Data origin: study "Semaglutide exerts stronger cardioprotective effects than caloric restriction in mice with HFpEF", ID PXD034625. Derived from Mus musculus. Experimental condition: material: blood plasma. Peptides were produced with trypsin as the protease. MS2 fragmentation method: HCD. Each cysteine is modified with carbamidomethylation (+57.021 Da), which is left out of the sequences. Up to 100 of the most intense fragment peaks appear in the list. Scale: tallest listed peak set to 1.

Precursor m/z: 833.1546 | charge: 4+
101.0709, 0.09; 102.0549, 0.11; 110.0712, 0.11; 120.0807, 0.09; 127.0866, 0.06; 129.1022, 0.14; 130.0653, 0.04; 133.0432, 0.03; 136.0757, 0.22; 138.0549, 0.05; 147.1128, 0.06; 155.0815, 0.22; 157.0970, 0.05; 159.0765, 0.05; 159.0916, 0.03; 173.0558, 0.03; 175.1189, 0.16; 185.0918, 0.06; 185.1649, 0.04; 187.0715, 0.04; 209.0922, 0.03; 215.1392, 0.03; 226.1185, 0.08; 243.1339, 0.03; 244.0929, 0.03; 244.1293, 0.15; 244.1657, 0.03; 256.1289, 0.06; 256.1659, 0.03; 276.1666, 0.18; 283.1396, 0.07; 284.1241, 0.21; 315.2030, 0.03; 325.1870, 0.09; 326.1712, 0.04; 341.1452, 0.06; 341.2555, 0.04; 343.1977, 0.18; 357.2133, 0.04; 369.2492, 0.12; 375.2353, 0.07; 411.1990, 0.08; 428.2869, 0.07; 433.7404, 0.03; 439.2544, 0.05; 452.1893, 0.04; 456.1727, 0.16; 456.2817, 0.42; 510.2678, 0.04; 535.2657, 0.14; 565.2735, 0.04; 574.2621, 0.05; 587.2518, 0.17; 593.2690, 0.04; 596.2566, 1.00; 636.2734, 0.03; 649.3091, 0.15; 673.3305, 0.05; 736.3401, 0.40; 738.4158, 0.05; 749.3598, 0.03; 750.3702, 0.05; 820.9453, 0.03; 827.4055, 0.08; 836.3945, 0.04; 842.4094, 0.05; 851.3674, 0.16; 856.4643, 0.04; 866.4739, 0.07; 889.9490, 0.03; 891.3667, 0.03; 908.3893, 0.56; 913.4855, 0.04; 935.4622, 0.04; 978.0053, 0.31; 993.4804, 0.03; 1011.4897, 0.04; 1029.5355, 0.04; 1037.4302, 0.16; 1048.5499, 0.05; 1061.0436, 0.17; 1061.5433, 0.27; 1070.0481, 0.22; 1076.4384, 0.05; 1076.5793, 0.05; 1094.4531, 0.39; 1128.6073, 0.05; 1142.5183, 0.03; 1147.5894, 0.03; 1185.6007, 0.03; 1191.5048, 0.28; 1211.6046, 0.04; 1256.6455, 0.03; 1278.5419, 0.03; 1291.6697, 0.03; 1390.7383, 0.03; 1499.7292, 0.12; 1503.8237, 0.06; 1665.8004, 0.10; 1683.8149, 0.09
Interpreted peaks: 101.0709 is Imm-Q | 102.0549 is Imm-E | 110.0712 is Imm-H | 127.0866 is int PG-CO | 133.0432 is Imm-C(cam) | 136.0757 is Imm-Y | 155.0815 is int PG | 157.0970 is int PS-CO | 159.0765 is int GE-CO | 173.0558 is int GD | 175.1189 is y1 | 185.0918 is int PS | 187.0715 is int GE | 226.1185 is b2-H2O | 244.0929 is int NE | 244.1293 is b2 | 276.1666 is y2 | 283.1396 is int PGQ | 284.1241 is int PGE | 315.2030 is a3 | 325.1870 is b3-H2O | 326.1712 is b3-NH3 | 341.1452 is int NEP | 341.2555 is int KVL | 343.1977 is b3 | 375.2353 is y3 | 411.1990 is int PGQQ | 428.2869 is a4 | 433.7404 is b8²⁺ | 439.2544 is b4-NH3 | 452.1893 is int HANE | 456.1727 is int PGEGD | 456.2817 is b4 | 535.2657 is y4 | 574.2621 is int PGQQY | 587.2518 is y11-H2O²⁺ | 596.2566 is y11²⁺ | 649.3091 is y5 | 673.3305 is int PGQQYV | 736.3401 is y6 | 738.4158 is b7 | 820.9453 is b14²⁺ | 851.3674 is y7 | 856.4643 is b15²⁺ | 866.4739 is b8 | 891.3667 is y8-NH3 | 908.3893 is y8 | 913.4855 is b16²⁺ | 978.0053 is b17²⁺ | 1029.5355 is b9 | 1037.4302 is y9 | 1061.0436 is b19-H2O²⁺ | 1061.5433 is b19-NH3²⁺ | 1070.0481 is b19²⁺ | 1076.4384 is y10-H2O | 1094.4531 is y10 | 1128.6073 is b10 | 1142.5183 is y21-NH3²⁺ | 1191.5048 is y11 | 1211.6046 is b22²⁺ | 1278.5419 is y12 | 1291.6697 is b11 | 1390.7383 is b12 | 1503.8237 is b13
Best hit: DKVLPGQQYVYVLHANEPSPGEGDSNCVTR
Probability correct: 0.99
Precursor mass error: +3.3 ppm
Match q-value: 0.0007
Organism: Mus musculus
Neutral mass: 3328.589 Da
Cleavage: one end was not made by the enzyme
Order not shown by the fragments: D1-K2, P5-Q7